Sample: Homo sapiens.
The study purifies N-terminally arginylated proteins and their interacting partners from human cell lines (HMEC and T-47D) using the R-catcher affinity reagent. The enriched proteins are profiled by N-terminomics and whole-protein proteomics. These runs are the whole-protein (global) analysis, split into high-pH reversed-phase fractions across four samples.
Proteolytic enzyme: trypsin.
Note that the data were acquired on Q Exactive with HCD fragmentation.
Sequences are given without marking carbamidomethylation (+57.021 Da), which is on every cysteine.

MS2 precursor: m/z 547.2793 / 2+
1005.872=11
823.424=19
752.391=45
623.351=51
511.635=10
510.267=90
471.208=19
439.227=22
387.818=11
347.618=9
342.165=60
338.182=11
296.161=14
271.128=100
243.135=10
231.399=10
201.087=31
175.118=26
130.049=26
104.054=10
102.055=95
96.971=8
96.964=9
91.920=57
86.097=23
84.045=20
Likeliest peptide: (fo)-LEAEIATYR (confidence 0.90)
Share of listed intensity explained: 78%; Bond coverage: 7 of 8; Order not fixed by the main ion series: L1-E2
Ion assignments:
271.128	b2
102.055	Imm-E
510.267	y4
342.165	b3
623.351	y5
752.391	y6
201.087	EA internal
175.118	y1
86.097	Imm-L/I
439.227	y3
84.045	Imm-E-H2O
471.208	b4
823.424	y7
338.182	y2
243.135	a2